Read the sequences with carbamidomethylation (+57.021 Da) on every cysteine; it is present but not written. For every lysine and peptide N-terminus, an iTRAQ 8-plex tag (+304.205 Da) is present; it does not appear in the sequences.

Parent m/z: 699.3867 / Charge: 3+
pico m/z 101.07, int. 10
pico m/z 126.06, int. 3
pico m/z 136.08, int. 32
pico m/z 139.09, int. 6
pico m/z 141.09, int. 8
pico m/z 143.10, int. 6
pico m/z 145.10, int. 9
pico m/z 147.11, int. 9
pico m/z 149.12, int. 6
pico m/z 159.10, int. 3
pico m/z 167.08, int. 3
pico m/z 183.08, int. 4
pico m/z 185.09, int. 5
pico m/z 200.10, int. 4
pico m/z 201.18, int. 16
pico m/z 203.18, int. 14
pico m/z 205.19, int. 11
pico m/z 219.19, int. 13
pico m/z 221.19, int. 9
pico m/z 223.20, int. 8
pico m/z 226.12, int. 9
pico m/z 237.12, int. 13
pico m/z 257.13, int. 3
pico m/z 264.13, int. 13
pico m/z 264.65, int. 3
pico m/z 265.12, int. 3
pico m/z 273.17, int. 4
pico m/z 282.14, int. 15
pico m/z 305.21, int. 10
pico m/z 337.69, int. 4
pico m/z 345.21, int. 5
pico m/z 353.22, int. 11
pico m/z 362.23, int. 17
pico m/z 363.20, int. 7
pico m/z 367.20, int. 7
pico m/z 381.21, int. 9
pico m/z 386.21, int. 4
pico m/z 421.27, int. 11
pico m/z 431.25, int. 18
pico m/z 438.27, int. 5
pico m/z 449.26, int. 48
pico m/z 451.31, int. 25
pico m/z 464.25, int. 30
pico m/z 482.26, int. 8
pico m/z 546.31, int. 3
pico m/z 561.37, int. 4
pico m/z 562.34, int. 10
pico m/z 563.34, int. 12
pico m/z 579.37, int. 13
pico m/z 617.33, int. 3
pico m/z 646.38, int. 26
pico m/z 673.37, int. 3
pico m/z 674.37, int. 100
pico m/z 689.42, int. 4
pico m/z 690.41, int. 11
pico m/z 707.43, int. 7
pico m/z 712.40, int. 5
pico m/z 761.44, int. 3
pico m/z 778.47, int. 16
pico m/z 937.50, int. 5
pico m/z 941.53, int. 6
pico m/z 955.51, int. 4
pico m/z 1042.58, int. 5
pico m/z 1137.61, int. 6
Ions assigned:
- b4, 674.37
- b2, 449.26
- Imm-Y, 136.08
- a4, 646.38
- y1, 451.31
- b2-18, 431.25
- b1, 362.23
- y4, 778.47
- int(PPS), 282.14
- int(PPS-18), 264.13
- y2, 579.37
- int(TY-28), 237.12
- y3-17, 690.41
- a2, 421.27
- Imm-Q, 101.07
- y2-17, 562.34
- int(PQ), 226.12
- int(PPSVT), 482.26
- y3, 707.43
- b9-18, 1137.61
- y5, 941.53
- int(SP), 185.09
- b7-18, 937.50
- y6, 1042.58
- y3-18, 689.42
- int(AQ), 200.10
- y2-18, 561.37
- b7, 955.51
- int(QQ), 257.13
- y4-17, 761.44
- b3, 546.31
- int(TY), 265.12
- int(SP-18), 167.08
Match: GSPQPPSVTYAQQK - near certain
Modifications: only the fixed ones; Formula: C79[13C]14H150N24[15N]2O28; Precursor mass error: -6.7 ppm; Share of listed intensity explained: 65%; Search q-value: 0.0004; Observed mass: 2095.138 Da; Order not shown by the fragments: P5-S7

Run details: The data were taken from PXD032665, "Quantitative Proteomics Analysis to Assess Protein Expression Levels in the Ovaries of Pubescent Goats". The sample was sourced from Capra hircus. Experimental condition: strain: Anhui white goat; material: ovary; itraq mix: prepubertal and pubertal ovaries. Protease for the digest: trypsin. MS used: Q Exactive HF.